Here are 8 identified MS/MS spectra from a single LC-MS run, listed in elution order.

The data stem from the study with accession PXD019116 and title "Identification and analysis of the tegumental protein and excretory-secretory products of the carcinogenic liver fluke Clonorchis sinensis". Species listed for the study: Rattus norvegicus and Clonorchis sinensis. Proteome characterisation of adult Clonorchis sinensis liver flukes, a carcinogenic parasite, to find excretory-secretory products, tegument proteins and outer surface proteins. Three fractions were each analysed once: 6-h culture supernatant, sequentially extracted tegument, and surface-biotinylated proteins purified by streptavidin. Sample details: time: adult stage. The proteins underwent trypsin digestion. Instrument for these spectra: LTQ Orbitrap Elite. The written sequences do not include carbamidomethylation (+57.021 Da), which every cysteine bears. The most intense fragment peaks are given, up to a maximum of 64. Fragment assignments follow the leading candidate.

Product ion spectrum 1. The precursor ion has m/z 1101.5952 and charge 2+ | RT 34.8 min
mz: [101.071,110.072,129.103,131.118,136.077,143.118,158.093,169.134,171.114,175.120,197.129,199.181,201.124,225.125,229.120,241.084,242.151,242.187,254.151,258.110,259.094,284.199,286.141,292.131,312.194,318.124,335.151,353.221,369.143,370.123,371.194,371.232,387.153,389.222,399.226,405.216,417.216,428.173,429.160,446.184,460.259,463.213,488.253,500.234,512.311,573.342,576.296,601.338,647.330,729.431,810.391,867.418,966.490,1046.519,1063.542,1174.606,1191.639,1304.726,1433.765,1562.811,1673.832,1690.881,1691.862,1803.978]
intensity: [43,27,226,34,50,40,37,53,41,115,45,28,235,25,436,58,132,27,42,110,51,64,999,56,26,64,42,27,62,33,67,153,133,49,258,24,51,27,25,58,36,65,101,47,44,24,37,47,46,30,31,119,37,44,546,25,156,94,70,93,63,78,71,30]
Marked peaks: 175.120 is y1 +R, 335.151 is y2 +C, 463.213 is y3 +Q, 576.296 is y4 +I, 647.330 is y5 +A, 810.391 is y6 +Y, 867.418 is y7 +G, 966.490 is y8 +V, 1063.542 is y9 +P, 1191.639 is y10 +K, 1304.726 is y11 +I, 1433.765 is y12 +E, 1562.811 is y13 +E, 1690.881 is y14 +Q, 229.120 is b2 +DL, 286.141 is b3 +G, 399.226 is b4 +L, 512.311 is b5 +I, 158.093 is y1-NH3, 318.124 is y2-NH3, 446.184 is y3-NH3, 1046.519 is y9-NH3, 1174.606 is y10-NH3, 1673.832 is y14-NH3, 201.124 is a2, 371.232 is a4, 143.118 is int(LG-CO), 169.134 is int(PV-CO), 171.114 is int(LG), 197.129 is int(PV), 241.084 is int(EE-H2O), 242.151 is int(IQ), 242.187 is int(IK), 254.151 is int(PVG), 258.110 is int(QE), 259.094 is int(EE), 284.199 is int(LGL), 292.131 is int(GYA), 369.143 is int(QEE-H2O), 371.194 is int(IQE), 387.153 is int(QEE), 405.216 is int(GYAI), 417.216 is int(PVGY), 488.253 is int(PVGYA), 601.338 is int(PVGYAI), 101.071 is Q immonium, 136.077 is Y immonium
Assignment: DLGLIQEEIKPVGYAIQCR
Estimated confidence: secure, 99%

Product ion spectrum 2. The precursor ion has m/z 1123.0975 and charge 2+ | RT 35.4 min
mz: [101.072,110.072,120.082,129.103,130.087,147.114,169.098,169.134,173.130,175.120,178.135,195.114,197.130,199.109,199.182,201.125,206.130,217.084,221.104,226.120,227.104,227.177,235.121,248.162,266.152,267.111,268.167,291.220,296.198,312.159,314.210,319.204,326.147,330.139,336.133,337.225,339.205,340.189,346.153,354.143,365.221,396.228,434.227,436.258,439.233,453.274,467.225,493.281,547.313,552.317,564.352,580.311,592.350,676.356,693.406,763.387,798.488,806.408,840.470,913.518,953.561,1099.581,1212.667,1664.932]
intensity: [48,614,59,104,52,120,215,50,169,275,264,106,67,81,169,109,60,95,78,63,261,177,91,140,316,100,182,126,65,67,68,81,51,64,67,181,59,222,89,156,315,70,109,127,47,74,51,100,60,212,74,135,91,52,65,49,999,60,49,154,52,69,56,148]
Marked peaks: 147.114 is y1 +K, 248.162 is y2 +T, 434.227 is y4 +DA, 547.313 is y5 +L, 676.356 is y6 +E, 763.387 is y7 +S, 201.125 is b2 +TV, 129.103 is y1-H2O, 130.087 is y1-NH3, 173.130 is a2, 101.072 is Q immonium, 120.082 is F immonium
Assignment: TVPPAVAGVTFLSGGQSELDATK
Estimated confidence: probable, 90%
Likely also present: LLSEHPELLLADDPVATAALR, 2+, precursor 1122.62. Ions: 175.120 is y1, 227.177 is b2, 314.210 is b3, 580.311 is b5, 798.488 is y8, 806.408 is b7, 913.518 is y9, 1099.581 is y11, 1212.667 is y12, 1664.932 is y16

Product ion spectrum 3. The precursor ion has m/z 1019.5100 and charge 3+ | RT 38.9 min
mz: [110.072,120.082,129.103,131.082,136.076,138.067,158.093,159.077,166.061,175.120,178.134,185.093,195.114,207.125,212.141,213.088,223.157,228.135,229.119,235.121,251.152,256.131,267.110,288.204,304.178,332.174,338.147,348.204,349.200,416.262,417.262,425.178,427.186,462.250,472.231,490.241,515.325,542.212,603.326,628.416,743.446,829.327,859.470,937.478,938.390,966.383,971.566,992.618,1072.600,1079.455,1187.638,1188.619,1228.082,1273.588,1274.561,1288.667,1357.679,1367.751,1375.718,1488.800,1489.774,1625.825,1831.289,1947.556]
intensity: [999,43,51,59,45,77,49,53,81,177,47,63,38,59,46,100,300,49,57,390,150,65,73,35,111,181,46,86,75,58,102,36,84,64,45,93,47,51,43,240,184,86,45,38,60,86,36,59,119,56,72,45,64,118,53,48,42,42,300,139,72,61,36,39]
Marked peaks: 175.120 is y1 +R, 288.204 is y2 +I, 416.262 is y3 +Q, 515.325 is y4 +V, 628.416 is y5 +L, 743.446 is y6 +D, 971.566 is y8 +LD, 1072.600 is y9 +T, 1187.638 is y10 +D, 1288.667 is y11 +T, 1375.718 is y12 +S, 1488.800 is y13 +I, 1625.825 is y14 +H, 159.077 is b2 +SA, 256.131 is b3 +P, 490.241 is b5 +PH, 603.326 is b6 +I, 158.093 is y1-NH3, 1357.679 is y12-H2O, 472.231 is b5-H2O, 131.082 is a2, 228.135 is a3, 462.250 is a5, 185.093 is int(PD-CO), 195.114 is int(PP), 207.125 is int(PH-CO), 213.088 is int(PD), 223.157 is int(HI-CO), 229.119 is int(LD), 235.121 is int(PH), 251.152 is int(HI), 267.110 is int(EH), 332.174 is int(PPH), 338.147 is int(AEH), 348.204 is int(PHI), 425.178 is int(SAEH), 427.186 is int(PDVD), 542.212 is int(PDVDD), 110.072 is H immonium
Assignment: SAPPHIPDVDDSAEHISTDTLDDLVQIR
Estimated confidence: secure, 99%

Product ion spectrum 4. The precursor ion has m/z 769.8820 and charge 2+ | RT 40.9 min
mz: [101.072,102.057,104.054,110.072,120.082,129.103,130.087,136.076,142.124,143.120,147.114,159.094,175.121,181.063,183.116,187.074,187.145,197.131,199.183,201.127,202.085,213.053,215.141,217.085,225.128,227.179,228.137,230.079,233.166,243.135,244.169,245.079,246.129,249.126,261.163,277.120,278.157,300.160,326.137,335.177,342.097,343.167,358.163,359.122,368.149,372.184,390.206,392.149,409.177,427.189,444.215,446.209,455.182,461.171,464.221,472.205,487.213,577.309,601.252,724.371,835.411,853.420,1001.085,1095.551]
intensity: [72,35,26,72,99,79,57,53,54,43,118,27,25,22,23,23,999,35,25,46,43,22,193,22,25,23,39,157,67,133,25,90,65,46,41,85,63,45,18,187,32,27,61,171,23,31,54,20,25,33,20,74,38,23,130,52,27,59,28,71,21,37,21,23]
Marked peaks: 147.114 is y1 +K, 278.157 is y2 +M, 335.177 is y3 +G, 464.221 is y4 +E, 577.309 is y5 +I, 724.371 is y6 +F, 853.420 is y7 +E, 1095.551 is y9 +EL, 215.141 is b2 +TL, 444.215 is b4 +ND, 129.103 is y1-H2O, 130.087 is y1-NH3, 446.209 is y4-H2O, 835.411 is y7-H2O, 197.131 is b2-H2O, 427.189 is b4-NH3, 187.145 is a2, 187.074 is int(EG), 202.085 is int(ND-CO), 217.085 is int(DE-CO), 228.137 is int(LN), 230.079 is int(ND), 233.166 is int(FI-CO), 243.135 is int(EL), 245.079 is int(DE), 249.126 is int(EF-CO), 261.163 is int(FI), 277.120 is int(EF), 300.160 is int(IEG), 358.163 is int(DEL), 359.122 is int(NDE), 390.206 is int(LEF), 472.205 is int(LNDE), 102.057 is E immonium, 104.054 is M immonium, 120.082 is F immonium
Assignment: TLNDELEFIEGMK
Estimated confidence: secure, 99%

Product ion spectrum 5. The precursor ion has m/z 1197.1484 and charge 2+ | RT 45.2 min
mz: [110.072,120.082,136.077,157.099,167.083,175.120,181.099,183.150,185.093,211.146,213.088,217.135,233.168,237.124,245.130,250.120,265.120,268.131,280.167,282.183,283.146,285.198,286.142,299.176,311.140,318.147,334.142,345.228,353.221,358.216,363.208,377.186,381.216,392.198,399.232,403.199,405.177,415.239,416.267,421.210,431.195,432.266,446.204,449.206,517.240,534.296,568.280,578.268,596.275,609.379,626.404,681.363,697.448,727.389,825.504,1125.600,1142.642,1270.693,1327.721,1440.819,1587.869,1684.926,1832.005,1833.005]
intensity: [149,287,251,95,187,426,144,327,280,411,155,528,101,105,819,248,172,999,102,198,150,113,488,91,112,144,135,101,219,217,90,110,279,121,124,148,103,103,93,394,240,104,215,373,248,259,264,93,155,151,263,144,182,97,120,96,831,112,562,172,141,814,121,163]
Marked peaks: 175.120 is y1 +R, 345.228 is y3 +AV, 416.267 is y4 +A, 626.404 is y6 +PL, 697.448 is y7 +A, 825.504 is y8 +Q, 1142.642 is y11 +PGY, 1270.693 is y12 +Q, 1327.721 is y13 +G, 1440.819 is y14 +I, 1587.869 is y15 +F, 1684.926 is y16 +P, 1832.005 is y17 +F, 211.146 is b2 +IP, 399.232 is b4 +ST, 609.379 is y6-NH3, 1125.600 is y11-NH3, 280.167 is b3-H2O, 381.216 is b4-H2O, 183.150 is a2, 268.131 is int(PST-H2O), 282.183 is int(APL), 286.142 is int(PST), 299.176 is int(IGQ), 318.147 is int(PGY), 353.221 is int(APLA), 358.216 is int(PFI), 392.198 is int(FPF), 415.239 is int(PFIG), 446.204 is int(QPGY), 449.206 is int(PSTY), 596.275 is int(PSTYF), 120.082 is F immonium, 136.077 is Y immonium, 1833.005 is y17 iso1
Assignment: IPSTYFPFIGQPGYQAPLAAVR
Estimated confidence: secure, 99%

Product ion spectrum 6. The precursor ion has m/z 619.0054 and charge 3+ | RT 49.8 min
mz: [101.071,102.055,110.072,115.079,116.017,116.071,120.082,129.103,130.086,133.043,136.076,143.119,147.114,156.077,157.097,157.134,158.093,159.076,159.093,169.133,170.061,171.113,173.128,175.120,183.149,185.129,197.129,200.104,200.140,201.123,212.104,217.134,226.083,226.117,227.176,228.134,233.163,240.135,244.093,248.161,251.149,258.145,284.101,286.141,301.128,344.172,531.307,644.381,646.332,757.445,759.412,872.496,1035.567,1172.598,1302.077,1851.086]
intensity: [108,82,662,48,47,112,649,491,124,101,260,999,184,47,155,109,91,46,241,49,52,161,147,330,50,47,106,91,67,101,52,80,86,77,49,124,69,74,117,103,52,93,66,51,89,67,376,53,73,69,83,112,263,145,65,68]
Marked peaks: 175.120 is y1 +R, 531.307 is y4 +GLW, 646.332 is y5 +D, 759.412 is y6 +L, 872.496 is y7 +L, 1035.567 is y8 +Y, 1172.598 is y9 +H, 171.113 is b2 +GI, 228.134 is b3 +G, 158.093 is y1-NH3, 344.172 is y2-NH3, 143.119 is a2, 200.140 is a3, 129.103 is int(GV-CO), 157.097 is int(GV), 226.083 is int(EN-H2O), 227.176 is int(LL), 244.093 is int(EN), 251.149 is int(LH), 286.141 is int(GVE), 301.128 is int(HY), 102.055 is E immonium, 110.072 is H immonium, 136.076 is Y immonium, 159.093 is W immonium
Assignment: GIGVENLHYLLDGLWR
Estimated confidence: secure, 99%

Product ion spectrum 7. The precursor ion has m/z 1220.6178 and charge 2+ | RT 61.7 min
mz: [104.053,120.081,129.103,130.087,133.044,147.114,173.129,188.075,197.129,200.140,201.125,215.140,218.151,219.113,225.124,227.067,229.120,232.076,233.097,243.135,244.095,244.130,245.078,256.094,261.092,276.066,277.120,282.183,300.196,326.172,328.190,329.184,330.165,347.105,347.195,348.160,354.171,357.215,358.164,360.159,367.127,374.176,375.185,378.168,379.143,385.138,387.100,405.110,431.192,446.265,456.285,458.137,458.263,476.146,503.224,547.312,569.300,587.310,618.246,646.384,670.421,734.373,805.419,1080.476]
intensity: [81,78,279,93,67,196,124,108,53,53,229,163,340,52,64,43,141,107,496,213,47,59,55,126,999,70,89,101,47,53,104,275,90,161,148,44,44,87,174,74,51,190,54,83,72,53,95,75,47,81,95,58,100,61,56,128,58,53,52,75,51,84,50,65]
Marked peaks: 147.114 is y1 +K, 218.151 is y2 +A, 347.195 is y3 +E, 446.265 is y4 +V, 547.312 is y5 +T, 646.384 is y6 +V, 261.092 is b2 +ME, 374.176 is b3 +L, 503.224 is b4 +E, 618.246 is b5 +D, 129.103 is y1-H2O, 130.087 is y1-NH3, 200.140 is y2-H2O, 201.125 is y2-NH3, 329.184 is y3-H2O, 330.165 is y3-NH3, 233.097 is a2, 197.129 is int(TL-H2O), 215.140 is int(TL), 219.113 is int(AF), 225.124 is int(EL-H2O), 227.067 is int(ED-H2O), 229.120 is int(DI), 232.076 is int(CA), 243.135 is int(EL), 244.130 is int(KD), 245.078 is int(ED), 276.066 is int(DC), 277.120 is int(FE), 282.183 is int(VVT-H2O), 300.196 is int(VVT), 328.190 is int(DIV), 347.105 is int(DCA), 348.160 is int(AFE), 357.215 is int(LKD), 358.164 is int(LED), 360.159 is int(FET-H2O), 378.168 is int(FET), 379.143 is int(CAF), 387.100 is int(EDC-H2O), 405.110 is int(EDC), 456.285 is int(KDIV), 458.263 is int(TLKD), 476.146 is int(EDCA), 104.053 is M immonium, 120.081 is F immonium, 133.044 is C(cam) immonium
Assignment: MELEDCAFETLKDIVVTVEAK
Estimated confidence: secure, 99%

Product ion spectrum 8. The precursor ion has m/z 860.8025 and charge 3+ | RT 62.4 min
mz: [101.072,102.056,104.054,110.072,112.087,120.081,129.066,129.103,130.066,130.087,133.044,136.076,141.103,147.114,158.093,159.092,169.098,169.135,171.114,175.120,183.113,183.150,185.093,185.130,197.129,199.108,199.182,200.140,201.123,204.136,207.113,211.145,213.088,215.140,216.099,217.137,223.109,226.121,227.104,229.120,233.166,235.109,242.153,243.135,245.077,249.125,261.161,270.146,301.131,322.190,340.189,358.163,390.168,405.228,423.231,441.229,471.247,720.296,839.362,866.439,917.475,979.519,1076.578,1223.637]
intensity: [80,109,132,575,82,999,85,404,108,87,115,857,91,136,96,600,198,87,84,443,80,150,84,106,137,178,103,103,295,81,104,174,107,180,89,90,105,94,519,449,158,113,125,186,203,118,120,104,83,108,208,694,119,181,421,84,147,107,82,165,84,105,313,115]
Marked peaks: 175.120 is y1 +R, 322.190 is y2 +F, 423.231 is y3 +T, 866.439 is y7, 979.519 is y8 +L, 1076.578 is y9 +P, 1223.637 is y10 +F, 229.120 is b2 +ID, 358.163 is b3 +E, 471.247 is b4 +L, 158.093 is y1-NH3, 405.228 is y3-H2O, 201.123 is a2, 171.114 is int(VA), 183.150 is int(IP-CO), 197.129 is int(LT-H2O), 199.108 is int(PE-CO), 207.113 is int(AY-CO), 211.145 is int(IP), 215.140 is int(LT), 216.099 is int(TN), 227.104 is int(PE), 235.109 is int(AY), 243.135 is int(EL), 245.077 is int(DE), 249.125 is int(TF), 340.189 is int(IPE), 102.056 is E immonium, 112.087 is R-NH3 immonium, 120.081 is F immonium, 136.076 is Y immonium
Assignment: IDELIPELTVAYFPLTNLDTFR
Estimated confidence: probable, 90%